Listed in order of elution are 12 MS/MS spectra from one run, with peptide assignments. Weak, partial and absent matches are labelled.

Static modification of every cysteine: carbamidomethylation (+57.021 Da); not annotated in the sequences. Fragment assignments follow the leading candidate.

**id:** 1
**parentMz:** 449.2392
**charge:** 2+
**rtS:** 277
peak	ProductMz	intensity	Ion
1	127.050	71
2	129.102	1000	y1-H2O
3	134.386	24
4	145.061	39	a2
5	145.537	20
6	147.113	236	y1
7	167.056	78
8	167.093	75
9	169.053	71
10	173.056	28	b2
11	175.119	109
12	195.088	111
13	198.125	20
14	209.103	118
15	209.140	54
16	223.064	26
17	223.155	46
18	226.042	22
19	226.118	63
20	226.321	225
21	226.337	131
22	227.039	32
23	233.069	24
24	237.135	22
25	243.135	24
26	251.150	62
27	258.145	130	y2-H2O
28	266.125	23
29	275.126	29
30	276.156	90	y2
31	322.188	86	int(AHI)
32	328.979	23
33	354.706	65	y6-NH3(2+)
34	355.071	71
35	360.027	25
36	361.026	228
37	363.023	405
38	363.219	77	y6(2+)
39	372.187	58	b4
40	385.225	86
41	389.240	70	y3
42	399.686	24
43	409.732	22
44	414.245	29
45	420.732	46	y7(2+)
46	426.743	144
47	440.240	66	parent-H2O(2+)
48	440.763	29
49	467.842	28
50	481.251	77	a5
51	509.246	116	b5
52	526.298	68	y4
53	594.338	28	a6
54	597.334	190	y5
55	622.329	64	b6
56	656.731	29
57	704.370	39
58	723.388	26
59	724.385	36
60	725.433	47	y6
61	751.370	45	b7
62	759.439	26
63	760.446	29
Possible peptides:
1. GDKAHIEK, probability 0.90
Precursor mass error: -8.6 ppm
Intensity explained: 49%
Order not shown by the fragments: none

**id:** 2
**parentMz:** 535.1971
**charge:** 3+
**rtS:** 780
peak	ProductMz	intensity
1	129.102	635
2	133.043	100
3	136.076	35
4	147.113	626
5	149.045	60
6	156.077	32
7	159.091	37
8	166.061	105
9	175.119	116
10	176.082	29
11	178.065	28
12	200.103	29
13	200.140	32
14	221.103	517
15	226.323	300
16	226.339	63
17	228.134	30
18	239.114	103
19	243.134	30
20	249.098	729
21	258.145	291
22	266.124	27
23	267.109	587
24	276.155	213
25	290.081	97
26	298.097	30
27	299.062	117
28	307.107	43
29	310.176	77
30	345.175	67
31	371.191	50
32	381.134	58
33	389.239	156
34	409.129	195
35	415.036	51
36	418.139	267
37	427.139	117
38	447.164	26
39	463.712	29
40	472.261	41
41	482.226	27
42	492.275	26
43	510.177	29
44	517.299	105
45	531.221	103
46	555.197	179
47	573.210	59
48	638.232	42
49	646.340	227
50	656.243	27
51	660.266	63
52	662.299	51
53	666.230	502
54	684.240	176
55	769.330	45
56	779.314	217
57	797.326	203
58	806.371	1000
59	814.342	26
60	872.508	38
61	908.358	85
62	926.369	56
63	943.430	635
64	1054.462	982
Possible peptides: no confident match

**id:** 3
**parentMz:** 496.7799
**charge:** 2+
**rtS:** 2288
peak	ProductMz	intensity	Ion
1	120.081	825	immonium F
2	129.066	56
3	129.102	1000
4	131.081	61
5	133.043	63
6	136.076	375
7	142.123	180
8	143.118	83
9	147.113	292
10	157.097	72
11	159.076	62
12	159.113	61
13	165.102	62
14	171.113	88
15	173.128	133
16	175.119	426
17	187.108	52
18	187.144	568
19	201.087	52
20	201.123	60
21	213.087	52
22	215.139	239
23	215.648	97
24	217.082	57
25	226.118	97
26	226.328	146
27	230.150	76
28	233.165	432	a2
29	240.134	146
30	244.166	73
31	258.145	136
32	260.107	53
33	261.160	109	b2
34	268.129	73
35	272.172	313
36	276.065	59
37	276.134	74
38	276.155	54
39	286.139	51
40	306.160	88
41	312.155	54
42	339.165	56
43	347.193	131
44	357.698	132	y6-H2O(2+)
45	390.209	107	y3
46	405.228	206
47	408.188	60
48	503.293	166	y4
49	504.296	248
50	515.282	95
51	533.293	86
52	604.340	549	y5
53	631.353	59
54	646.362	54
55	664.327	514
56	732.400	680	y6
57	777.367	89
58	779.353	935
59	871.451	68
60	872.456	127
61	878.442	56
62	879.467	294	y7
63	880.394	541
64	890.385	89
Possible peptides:
1. IFQTLNRT, probability 0.85
Precursor mass error: +0.2 ppm
Intensity explained: 27%
Order not shown by the fragments: N6-T8

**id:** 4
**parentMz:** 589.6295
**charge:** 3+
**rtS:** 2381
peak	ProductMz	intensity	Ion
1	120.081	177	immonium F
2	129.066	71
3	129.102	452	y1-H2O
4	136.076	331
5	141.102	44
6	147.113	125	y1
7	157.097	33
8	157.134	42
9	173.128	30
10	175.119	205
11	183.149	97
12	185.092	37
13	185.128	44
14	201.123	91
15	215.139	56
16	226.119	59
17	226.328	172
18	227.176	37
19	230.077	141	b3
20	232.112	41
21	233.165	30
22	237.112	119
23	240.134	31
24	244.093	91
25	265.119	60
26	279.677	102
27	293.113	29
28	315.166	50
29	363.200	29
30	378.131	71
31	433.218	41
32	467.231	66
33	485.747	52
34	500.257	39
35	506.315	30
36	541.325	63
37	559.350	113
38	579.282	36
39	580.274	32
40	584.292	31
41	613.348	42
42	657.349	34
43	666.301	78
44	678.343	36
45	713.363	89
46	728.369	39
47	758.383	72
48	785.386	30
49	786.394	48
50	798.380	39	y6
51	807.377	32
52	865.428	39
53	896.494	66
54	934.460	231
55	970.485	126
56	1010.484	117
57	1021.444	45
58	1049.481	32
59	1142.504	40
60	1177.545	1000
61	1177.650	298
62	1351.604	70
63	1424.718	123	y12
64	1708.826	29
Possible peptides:
1. GGDLPSDKAKFENFNK, probability 0.65
Probably mixed in: YEDIKSKEEQELHDIHSTR, 4+, precursor 590.04. Ions: y1 175.119, b2 293.113, y3 363.200, y4 500.257, y6 728.369, y7 865.428, y14 1708.826

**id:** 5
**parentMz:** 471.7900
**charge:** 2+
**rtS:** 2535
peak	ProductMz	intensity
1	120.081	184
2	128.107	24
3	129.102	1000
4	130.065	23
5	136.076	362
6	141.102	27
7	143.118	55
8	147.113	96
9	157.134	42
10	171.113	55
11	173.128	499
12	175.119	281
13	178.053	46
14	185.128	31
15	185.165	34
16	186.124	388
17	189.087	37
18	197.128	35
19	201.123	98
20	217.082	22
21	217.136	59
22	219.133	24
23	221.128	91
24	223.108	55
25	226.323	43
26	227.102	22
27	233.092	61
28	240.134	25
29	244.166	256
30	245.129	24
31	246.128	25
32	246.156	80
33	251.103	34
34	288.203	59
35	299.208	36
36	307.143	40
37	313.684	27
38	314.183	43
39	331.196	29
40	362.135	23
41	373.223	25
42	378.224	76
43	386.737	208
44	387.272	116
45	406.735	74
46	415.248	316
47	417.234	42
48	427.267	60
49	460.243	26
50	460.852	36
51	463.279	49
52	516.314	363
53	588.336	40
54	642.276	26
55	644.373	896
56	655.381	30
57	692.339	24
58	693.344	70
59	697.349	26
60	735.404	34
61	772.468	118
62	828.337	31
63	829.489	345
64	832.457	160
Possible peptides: no peptide assigned
Part of the spectrum fits: SLYSEPFKESPK, 3+, precursor 471.24. Ions: y1 147.113, b2 201.123, y2 244.166, y3 331.196, y4 460.243, y5 588.336, y6 735.404, y7 832.457

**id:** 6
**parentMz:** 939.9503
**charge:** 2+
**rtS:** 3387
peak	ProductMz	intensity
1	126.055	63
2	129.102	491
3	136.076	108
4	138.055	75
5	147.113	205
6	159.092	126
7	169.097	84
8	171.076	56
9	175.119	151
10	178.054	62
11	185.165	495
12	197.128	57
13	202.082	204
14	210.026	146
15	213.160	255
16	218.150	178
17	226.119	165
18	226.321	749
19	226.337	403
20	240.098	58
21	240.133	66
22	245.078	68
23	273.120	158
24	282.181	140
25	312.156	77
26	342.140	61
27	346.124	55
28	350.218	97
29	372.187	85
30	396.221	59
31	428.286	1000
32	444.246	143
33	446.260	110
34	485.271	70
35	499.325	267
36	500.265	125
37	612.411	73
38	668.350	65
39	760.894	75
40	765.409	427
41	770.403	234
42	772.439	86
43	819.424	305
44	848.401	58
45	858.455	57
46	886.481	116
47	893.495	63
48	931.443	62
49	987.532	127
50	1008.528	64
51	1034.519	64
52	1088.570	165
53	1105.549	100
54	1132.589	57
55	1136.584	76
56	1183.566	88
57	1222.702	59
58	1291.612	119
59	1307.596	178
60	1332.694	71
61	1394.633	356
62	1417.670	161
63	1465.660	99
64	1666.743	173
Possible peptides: unassigned

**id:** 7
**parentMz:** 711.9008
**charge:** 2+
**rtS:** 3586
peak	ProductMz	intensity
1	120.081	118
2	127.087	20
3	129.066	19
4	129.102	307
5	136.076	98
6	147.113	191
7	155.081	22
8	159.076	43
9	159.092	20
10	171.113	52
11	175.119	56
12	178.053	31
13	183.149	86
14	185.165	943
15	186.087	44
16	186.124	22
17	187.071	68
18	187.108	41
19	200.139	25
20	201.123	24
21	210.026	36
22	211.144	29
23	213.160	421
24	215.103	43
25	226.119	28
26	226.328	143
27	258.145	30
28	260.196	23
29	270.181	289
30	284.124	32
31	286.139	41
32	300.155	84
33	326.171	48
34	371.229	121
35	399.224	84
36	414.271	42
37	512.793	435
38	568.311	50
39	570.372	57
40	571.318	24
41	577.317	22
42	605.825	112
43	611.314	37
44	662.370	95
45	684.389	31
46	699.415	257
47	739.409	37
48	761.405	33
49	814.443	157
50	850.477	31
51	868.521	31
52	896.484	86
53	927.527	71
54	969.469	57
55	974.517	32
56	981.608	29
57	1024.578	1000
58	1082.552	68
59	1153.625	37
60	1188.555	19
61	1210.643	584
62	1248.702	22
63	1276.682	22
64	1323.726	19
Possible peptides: unidentified

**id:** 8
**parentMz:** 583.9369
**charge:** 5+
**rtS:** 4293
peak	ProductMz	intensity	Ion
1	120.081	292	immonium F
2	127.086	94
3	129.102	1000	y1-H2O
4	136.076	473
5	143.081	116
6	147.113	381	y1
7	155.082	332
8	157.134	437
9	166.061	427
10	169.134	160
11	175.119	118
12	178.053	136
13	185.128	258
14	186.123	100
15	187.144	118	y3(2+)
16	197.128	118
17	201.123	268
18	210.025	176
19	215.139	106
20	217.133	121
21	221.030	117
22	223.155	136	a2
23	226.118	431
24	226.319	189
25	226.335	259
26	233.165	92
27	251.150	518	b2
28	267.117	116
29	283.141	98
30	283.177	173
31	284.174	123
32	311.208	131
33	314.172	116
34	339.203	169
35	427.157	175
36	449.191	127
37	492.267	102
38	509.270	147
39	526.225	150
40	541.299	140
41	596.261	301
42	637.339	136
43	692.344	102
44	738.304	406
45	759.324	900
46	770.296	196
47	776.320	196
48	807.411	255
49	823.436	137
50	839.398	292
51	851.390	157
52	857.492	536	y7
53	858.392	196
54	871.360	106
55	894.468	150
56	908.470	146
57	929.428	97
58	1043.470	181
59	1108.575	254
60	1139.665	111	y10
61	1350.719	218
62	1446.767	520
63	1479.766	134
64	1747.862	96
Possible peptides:
1. IHPVDKLTIQGLKDFAPGKPLNCIIK, probability 0.60
Probably mixed in: AIELNPANAVYFCNR, 3+, precursor 584.62. Ions: y1 175.119, b2 185.128, b3 314.172, y3 449.191, b5 541.299, y4 596.261, y5 759.324, b8 823.436, y6 858.392, b9 894.468, y7 929.428, y8 1043.470

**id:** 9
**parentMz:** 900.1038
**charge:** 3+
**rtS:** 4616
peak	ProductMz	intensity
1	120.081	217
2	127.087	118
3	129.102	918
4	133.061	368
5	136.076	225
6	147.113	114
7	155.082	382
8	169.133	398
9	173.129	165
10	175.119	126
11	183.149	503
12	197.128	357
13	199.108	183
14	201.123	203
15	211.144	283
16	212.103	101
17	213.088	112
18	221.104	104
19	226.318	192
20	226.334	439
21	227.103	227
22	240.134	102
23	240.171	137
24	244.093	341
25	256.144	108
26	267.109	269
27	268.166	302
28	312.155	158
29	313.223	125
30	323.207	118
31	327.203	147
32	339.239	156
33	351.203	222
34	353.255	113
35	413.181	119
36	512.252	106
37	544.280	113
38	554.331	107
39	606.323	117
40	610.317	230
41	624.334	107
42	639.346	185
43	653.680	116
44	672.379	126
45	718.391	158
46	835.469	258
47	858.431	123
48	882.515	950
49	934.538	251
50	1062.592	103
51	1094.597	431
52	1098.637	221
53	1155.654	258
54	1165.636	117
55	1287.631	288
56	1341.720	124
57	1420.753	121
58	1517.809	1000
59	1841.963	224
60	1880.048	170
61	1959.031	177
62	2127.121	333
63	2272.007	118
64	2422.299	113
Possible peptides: unassigned

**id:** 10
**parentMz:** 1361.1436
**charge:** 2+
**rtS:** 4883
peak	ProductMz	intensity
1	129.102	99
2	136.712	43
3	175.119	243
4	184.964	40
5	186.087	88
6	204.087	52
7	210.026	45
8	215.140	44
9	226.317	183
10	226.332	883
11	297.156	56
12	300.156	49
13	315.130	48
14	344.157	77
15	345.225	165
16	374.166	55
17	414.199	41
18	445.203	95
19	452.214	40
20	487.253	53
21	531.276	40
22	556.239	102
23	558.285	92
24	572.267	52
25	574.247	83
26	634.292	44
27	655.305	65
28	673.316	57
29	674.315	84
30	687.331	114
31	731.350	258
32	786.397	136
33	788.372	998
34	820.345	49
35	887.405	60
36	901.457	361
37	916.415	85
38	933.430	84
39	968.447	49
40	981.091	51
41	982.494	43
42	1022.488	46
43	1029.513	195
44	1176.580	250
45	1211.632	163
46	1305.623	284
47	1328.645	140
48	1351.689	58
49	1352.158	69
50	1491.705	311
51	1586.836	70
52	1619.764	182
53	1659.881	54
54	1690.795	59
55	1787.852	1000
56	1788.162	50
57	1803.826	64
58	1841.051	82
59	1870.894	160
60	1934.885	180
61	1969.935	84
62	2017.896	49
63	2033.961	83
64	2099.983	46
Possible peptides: unknown

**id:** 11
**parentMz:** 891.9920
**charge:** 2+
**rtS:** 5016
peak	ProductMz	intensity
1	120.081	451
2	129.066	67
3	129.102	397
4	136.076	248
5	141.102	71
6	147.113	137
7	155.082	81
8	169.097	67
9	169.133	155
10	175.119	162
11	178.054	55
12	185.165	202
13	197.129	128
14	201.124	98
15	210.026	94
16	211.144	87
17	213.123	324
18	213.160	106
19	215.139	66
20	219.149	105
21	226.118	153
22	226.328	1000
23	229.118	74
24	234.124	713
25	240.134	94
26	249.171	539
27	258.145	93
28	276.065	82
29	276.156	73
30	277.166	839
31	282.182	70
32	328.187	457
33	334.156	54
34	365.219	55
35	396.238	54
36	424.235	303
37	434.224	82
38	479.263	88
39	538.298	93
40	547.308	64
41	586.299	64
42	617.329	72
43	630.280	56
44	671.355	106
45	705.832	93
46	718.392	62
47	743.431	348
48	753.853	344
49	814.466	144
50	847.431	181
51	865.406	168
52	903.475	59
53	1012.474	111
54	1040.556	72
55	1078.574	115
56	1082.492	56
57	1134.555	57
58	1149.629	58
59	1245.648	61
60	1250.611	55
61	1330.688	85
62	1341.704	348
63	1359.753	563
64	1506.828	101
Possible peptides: none found

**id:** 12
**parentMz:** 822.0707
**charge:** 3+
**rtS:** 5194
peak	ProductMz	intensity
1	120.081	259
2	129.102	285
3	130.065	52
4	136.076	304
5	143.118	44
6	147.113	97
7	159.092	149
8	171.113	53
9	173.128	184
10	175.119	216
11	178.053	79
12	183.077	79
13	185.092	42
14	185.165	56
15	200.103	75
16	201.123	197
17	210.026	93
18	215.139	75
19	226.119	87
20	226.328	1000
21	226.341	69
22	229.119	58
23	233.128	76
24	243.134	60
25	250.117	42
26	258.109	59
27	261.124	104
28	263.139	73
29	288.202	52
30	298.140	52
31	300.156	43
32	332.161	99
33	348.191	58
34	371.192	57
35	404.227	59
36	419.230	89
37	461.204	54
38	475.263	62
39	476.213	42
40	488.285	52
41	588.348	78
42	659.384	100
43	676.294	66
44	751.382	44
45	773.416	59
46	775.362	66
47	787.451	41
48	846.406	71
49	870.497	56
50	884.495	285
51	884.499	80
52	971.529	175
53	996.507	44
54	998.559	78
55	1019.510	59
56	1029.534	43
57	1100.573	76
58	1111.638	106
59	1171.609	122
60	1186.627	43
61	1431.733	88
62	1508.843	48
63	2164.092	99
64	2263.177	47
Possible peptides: no confident match

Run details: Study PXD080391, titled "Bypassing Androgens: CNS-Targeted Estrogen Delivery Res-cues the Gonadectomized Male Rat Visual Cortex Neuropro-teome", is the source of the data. Material from Rattus norvegicus was analysed. The sample: strain: Brown Norway; material: visual cortex. For digestion, trypsin was used. Spectra from Orbitrap Exploris 480.